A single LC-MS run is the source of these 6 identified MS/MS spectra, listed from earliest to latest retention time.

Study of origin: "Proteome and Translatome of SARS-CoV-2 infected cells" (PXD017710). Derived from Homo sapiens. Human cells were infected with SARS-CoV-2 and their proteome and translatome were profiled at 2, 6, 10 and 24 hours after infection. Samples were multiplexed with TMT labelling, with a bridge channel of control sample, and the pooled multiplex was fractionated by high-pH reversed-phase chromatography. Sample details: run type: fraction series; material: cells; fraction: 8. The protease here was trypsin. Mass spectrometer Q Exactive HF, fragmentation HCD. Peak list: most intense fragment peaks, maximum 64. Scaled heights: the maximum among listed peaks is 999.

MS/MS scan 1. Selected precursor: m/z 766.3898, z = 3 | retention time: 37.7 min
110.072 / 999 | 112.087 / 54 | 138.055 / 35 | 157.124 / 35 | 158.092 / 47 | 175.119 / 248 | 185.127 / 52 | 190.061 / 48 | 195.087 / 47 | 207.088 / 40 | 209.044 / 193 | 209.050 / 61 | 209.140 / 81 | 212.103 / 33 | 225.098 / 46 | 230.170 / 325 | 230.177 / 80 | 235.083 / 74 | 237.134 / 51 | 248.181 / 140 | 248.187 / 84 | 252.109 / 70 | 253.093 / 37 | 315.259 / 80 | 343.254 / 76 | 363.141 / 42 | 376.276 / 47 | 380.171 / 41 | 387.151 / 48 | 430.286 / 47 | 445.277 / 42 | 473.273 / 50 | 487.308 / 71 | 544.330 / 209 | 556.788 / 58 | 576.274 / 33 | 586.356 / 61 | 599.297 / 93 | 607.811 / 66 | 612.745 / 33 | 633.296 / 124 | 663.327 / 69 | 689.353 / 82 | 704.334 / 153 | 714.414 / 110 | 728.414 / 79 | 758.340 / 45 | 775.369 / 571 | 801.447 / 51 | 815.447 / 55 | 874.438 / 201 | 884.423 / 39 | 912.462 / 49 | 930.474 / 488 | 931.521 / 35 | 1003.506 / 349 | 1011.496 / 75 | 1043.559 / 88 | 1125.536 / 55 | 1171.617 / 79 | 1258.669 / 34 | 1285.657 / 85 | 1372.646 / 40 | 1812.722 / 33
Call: [TMT6plex]-LSGGPSSDLQNHVAAGSGQER isolated at M+1 (prob. 0.99)
Calculated monoisotopic mass: 2295.1406 Da
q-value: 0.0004
Species: Homo sapiens
Identified fragments: 110.072 [Imm-H], 112.087 [Imm-R-NH3], 158.092 [y1-NH3], 175.119 [y1], 209.140 [int. HV-CO], 212.103 [int. GGP], 230.170 [whole tag], 237.134 [int. HV], 252.109 [int. NH], 315.259 [a1], 343.254 [b1], 387.151 [int. PSSD], 430.286 [b2], 487.308 [b3], 544.330 [b4], 576.274 [y5], 633.296 [y6], 704.334 [y7], 728.414 [b6], 758.340 [y8-NH3], 775.369 [y8], 815.447 [b7], 874.438 [y9], 912.462 [b8-H2O], 930.474 [b8], 1011.496 [y10], 1043.559 [b9], 1125.536 [y11], 1171.617 [b10], 1285.657 [b11]

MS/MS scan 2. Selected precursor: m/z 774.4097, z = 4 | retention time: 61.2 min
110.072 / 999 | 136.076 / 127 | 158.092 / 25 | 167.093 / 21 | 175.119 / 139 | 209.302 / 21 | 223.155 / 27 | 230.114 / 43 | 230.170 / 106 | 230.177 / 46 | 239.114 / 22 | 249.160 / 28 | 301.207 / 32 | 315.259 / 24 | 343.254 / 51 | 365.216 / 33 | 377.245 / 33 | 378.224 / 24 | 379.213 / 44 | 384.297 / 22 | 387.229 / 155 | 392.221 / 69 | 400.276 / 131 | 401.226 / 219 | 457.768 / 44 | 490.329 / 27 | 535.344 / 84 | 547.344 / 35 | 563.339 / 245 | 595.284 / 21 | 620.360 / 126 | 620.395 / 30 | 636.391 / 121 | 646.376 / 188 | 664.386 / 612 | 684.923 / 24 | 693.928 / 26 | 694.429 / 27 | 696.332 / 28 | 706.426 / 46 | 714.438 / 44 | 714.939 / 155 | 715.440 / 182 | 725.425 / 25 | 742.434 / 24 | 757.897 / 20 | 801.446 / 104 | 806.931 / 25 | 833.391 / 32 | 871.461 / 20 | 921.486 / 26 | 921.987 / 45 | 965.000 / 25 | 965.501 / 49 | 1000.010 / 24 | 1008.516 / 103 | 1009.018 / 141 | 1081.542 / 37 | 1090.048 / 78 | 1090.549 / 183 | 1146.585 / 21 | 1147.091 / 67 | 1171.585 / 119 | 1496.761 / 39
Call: [TMT6plex]-LGYTHLYSSTQVSVRPLQHTQYER isolated at M+2 (prob. 0.99)
Calculated monoisotopic mass: 3091.6042 Da
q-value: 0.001
Species: Homo sapiens
Identified fragments: 110.072 [Imm-H], 136.076 [Imm-Y], 158.092 [y1-NH3], 175.119 [y1], 230.114 [int. TQ], 230.170 [whole tag], 239.114 [int. TH], 315.259 [a1], 343.254 [b1], 392.221 [b5-H2O^2], 400.276 [b2], 401.226 [b5^2], 457.768 [b6^2], 535.344 [a3], 563.339 [b3], 595.284 [y4], 636.391 [a4], 646.376 [b4-H2O], 664.386 [b4], 696.332 [y5], 801.446 [b5], 806.931 [y13^2], 833.391 [y6], 921.486 [y15^2], 921.987 [y15^2 iso1], 965.000 [y16^2], 965.501 [y16^2 iso1], 1000.010 [y17-NH3^2], 1008.516 [y17^2], 1009.018 [y17^2 iso1], 1081.542 [y18-NH3^2], 1090.048 [y18^2], 1090.549 [y18^2 iso1], 1146.585 [y19^2], 1147.091 [y19^2 iso1], 1171.585 [y9], 1496.761 [y12-NH3]

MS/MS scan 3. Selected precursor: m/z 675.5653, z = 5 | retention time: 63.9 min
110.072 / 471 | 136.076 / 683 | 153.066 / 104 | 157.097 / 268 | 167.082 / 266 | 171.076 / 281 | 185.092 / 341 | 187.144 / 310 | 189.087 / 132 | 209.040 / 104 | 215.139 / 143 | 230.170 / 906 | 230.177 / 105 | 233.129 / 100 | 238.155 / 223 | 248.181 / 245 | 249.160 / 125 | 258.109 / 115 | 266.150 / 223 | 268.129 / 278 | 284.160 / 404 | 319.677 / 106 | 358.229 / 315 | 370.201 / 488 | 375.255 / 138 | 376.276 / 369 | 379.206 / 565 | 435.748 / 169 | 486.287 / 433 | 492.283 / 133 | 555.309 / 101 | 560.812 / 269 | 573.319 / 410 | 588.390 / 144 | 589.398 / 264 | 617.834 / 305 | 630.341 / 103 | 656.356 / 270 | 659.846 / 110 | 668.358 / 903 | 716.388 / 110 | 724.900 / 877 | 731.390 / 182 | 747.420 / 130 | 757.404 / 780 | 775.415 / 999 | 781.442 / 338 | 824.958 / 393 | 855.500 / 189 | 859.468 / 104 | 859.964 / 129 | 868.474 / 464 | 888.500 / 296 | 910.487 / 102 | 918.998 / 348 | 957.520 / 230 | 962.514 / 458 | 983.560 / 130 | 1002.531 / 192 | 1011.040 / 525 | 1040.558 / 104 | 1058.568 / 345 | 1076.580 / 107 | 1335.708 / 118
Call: [TMT6plex]-QQSTTLSTLYPSTSSLLTNHQHEGRK[TMT6plex] isolated at M+1 (prob. 0.99)
Calculated monoisotopic mass: 3371.7839 Da
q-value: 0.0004
Species: Homo sapiens
Identified fragments: 110.072 [Imm-H], 136.076 [Imm-Y], 157.097 [int. PS-CO], 167.082 [int. PS-H2O], 171.076 [int. ST-H2O], 185.092 [int. PS], 187.144 [int. TL-CO], 189.087 [int. ST], 215.139 [int. TL], 230.170 [whole tag], 358.229 [b1], 376.276 [y1], 486.287 [b2], 492.283 [y6^2], 555.309 [b3-H2O], 560.812 [y7^2], 573.319 [b3], 589.398 [y3], 617.834 [y8^2], 656.356 [b4-H2O], 659.846 [y9-NH3^2], 668.358 [y9^2], 716.388 [y10-NH3^2], 724.900 [y10^2], 747.420 [a5], 757.404 [b5-H2O], 775.415 [b5], 781.442 [y11^2], 824.958 [y12^2], 855.500 [y5], 859.468 [y13-H2O^2], 859.964 [y13-NH3^2], 868.474 [y13^2], 888.500 [b6], 910.487 [y14-NH3^2], 918.998 [y14^2], 957.520 [b7-H2O], 962.514 [y15^2], 983.560 [y6], 1002.531 [y16-NH3^2], 1011.040 [y16^2], 1058.568 [b8-H2O], 1076.580 [b8], 1335.708 [y9]

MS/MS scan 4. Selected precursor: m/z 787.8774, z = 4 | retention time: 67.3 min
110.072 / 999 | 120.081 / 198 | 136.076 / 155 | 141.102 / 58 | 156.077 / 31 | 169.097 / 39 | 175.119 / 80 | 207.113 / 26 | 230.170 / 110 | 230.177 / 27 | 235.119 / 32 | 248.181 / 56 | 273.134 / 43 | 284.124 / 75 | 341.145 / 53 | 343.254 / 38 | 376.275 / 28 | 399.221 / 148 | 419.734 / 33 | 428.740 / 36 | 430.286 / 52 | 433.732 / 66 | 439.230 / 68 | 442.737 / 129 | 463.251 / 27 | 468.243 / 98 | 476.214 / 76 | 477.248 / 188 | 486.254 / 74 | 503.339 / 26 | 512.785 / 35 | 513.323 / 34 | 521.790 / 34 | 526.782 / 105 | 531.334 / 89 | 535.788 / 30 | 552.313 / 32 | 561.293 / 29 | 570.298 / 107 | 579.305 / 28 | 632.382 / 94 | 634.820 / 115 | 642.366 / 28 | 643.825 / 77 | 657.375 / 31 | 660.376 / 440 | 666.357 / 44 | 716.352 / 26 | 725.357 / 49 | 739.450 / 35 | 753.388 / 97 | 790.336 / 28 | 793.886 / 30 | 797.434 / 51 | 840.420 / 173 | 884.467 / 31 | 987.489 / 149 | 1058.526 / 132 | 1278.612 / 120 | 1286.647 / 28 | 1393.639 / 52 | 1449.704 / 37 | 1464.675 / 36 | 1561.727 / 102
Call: [TMT6plex]-LSTEHSSVSEYHPADGYAFSSNIYTR isolated at M+1 (prob. 0.99)
Calculated monoisotopic mass: 3146.4784 Da
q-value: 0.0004
Species: Homo sapiens
Identified fragments: 110.072 [Imm-H], 120.081 [Imm-F], 136.076 [Imm-Y], 141.102 [int. PA-CO], 169.097 [int. PA], 175.119 [y1], 230.170 [whole tag], 235.119 [int. HP], 284.124 [int. PAD], 341.145 [int. PADG], 343.254 [b1], 399.221 [b5^2], 430.286 [b2], 433.732 [b6-H2O^2], 439.230 [y3], 442.737 [b6^2], 477.248 [b7-H2O^2], 486.254 [b7^2], 503.339 [a3], 513.323 [b3-H2O], 526.782 [b8-H2O^2], 531.334 [b3], 535.788 [b8^2], 552.313 [y4], 570.298 [b9-H2O^2], 579.305 [b9^2], 632.382 [a4], 634.820 [b10-H2O^2], 642.366 [b4-H2O], 643.825 [b10^2], 660.376 [b4], 666.357 [y5], 716.352 [b11-H2O^2], 725.357 [b11^2], 753.388 [y6], 793.886 [b12^2], 797.434 [b5], 840.420 [y7], 884.467 [b6], 987.489 [y8], 1058.526 [y9], 1278.612 [y11], 1286.647 [b10], 1393.639 [y12], 1449.704 [b11], 1464.675 [y13], 1561.727 [y14]

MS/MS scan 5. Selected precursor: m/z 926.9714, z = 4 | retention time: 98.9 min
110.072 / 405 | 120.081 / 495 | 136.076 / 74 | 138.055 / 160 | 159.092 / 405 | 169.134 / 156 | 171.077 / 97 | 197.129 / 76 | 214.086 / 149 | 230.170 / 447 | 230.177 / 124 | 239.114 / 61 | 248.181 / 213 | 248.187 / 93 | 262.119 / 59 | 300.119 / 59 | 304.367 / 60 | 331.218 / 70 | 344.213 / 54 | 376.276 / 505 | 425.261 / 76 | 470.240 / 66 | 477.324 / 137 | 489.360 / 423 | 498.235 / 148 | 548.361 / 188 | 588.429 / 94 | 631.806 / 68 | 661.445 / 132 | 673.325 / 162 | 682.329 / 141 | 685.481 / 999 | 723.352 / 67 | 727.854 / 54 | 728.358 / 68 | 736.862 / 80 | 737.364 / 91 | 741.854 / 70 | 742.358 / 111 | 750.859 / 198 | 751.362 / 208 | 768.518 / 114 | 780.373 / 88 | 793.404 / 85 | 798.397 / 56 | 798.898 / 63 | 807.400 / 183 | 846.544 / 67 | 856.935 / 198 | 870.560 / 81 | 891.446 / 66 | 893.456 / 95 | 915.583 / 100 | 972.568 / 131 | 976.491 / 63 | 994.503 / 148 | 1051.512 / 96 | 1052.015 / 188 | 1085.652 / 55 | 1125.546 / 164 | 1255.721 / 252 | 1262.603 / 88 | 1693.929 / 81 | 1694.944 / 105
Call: [TMT6plex]-NYSEGLTMHTHIVSTSNFSETSAFM[Oxidation]PVLK[TMT6plex] isolated at M+2 (prob. 0.98)
Calculated monoisotopic mass: 3701.8475 Da
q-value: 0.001
Species: Homo sapiens
Identified fragments: 110.072 [Imm-H], 120.081 [Imm-F], 136.076 [Imm-Y], 169.134 [int. PV-CO], 197.129 [int. PV], 230.170 [whole tag], 239.114 [int. HT], 262.119 [int. NF], 344.213 [b1], 376.276 [y1], 489.360 [y2], 588.429 [y3], 631.806 [b9^2], 673.325 [b10-H2O^2], 682.329 [b10^2], 685.481 [y4], 723.352 [b4], 741.854 [b11-H2O^2], 742.358 [b11-H2O^2 iso1], 750.859 [b11^2], 751.362 [b11^2 iso1], 768.518 [y5-CH4SO], 780.373 [b5], 798.397 [b12-H2O^2], 798.898 [b12-H2O^2 iso1], 807.400 [b12^2], 856.935 [b13^2], 891.446 [b14-H2O^2], 893.456 [b6], 915.583 [y6-CH4SO], 976.491 [b7-H2O], 994.503 [b7], 1051.512 [b17^2], 1052.015 [b17^2 iso1], 1125.546 [b8], 1262.603 [b9]

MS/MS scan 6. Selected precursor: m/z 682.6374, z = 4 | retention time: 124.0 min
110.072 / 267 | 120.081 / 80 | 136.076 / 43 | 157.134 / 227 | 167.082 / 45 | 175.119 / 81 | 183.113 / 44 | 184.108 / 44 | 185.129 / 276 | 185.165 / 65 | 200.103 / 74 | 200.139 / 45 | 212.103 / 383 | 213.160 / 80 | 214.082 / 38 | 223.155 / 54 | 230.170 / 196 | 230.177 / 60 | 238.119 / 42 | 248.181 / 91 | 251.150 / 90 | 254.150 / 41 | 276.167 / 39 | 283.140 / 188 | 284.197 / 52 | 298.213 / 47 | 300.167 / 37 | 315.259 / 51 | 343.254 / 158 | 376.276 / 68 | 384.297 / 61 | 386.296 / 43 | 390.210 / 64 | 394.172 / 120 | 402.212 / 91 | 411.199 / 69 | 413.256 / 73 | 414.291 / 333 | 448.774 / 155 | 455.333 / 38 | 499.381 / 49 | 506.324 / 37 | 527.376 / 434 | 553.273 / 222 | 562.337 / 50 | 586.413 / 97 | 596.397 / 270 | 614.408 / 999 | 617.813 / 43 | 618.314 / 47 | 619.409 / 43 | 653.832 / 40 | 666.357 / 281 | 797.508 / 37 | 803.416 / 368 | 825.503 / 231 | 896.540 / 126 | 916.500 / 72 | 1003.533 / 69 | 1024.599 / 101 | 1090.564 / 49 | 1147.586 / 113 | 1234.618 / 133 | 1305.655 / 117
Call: [TMT6plex]-LALSPNAQVLALASGSSIHLYNTR isolated at M+2 (prob. 0.99)
Calculated monoisotopic mass: 2724.5126 Da
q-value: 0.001
Species: Homo sapiens
Identified fragments: 110.072 [Imm-H], 136.076 [Imm-Y], 157.134 [int. AL-CO], 175.119 [y1], 184.108 [int. PN-CO], 185.129 [int. AL], 185.165 [int. VL-CO], 200.103 [int. AQ], 212.103 [int. PN], 213.160 [int. VL], 223.155 [int. IH-CO], 230.170 [whole tag], 251.150 [int. IH], 276.167 [y2], 283.140 [int. PNA], 284.197 [int. VLA], 298.213 [int. LAL], 315.259 [a1], 343.254 [b1], 386.296 [a2], 390.210 [y3], 402.212 [y6^2], 411.199 [int. PNAQ], 414.291 [b2], 499.381 [a3], 527.376 [b3], 553.273 [y4], 586.413 [a4], 596.397 [b4-H2O], 614.408 [b4], 617.813 [y11^2], 618.314 [y11^2 iso1], 666.357 [y5], 797.508 [a6], 803.416 [y6], 825.503 [b6], 896.540 [b7], 916.500 [y7], 1003.533 [y8], 1024.599 [b8], 1090.564 [y9], 1147.586 [y10], 1234.618 [y11], 1305.655 [y12]